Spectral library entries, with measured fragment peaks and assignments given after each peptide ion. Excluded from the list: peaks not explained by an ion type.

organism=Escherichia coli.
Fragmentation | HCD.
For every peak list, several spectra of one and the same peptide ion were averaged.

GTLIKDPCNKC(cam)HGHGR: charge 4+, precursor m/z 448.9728
131.082 70 a2
141.066 25 b2-H2O
159.077 50 b2
175.119 60 y1
185.104 17 y3++
213.614 27 y4++
232.140 47 y2
254.150 55 b3-H2O
272.160 18 b3
282.143 16 y5++
369.201 31 y3
426.220 100 y4
563.281 32 y5
610.362 15 b6-H2O
628.369 50 b6
Probability correct: 0.99

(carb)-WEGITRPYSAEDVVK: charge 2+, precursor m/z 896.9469
129.102 60 y1-H2O
130.086 55 y1-NH3
136.075 5 immonium Y
147.113 100 y1
159.091 21 immonium W
202.097 11 a1
228.170 13 y2-H2O
230.092 30 b1
245.077 5 int(ED)
246.181 77 y2
345.249 27 y3
359.134 16 b2
403.146 7 int(SAED)
416.155 34 b3
460.276 18 y4
529.241 7 b4
663.260 16 int(PYSAED)
717.881 25 y13++
782.403 8 y14++
786.388 27 b6
887.941 5 precursor-H2O++
888.434 33 precursor-NH3++
1007.502 14 y9
1046.505 8 b8
1133.541 6 b9
1204.572 7 b10
1264.645 6 y11
1333.619 12 b11
1431.616 18 b12-NH3
1434.759 6 y13
1448.643 95 b12
1530.682 7 b13-NH3
1547.709 31 b13
1618.784 8 a14
1646.788 15 b14
Probability correct: 0.99